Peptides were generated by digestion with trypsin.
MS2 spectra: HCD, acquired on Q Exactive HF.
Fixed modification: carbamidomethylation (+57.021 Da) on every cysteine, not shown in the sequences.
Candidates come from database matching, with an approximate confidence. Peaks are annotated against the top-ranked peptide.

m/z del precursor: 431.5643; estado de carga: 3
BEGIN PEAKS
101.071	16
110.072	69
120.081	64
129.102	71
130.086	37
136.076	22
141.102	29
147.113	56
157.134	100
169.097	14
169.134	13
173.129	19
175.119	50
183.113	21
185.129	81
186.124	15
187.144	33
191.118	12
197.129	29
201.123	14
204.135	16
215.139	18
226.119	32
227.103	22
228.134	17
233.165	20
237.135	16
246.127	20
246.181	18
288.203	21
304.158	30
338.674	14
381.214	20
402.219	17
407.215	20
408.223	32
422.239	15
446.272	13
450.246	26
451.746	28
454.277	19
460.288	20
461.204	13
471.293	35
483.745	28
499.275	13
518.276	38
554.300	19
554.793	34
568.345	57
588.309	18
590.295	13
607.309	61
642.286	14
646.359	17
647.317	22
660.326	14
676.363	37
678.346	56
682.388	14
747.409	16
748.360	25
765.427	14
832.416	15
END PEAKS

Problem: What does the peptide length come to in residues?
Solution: Length: 11 residues.

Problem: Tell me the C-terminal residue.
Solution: K = lysine.

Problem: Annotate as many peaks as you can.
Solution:
y1 +K	147.113
y2 +V	246.181
y4 +PQ	471.293
y5 +P	568.345
y6 +N	682.388
y8^2 +HM[Oxidation]	483.745
y10^2 +NV	590.295
b2 +LN	228.134
y1-H2O	129.102
y1-NH3	130.086
y7-CH4SO	765.427
y8-CH4SO^2	451.746
imm. Q	101.071
imm. H	110.072

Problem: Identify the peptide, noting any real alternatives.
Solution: LNVHM[Oxidation]NPPQVK
Reliability: 0.99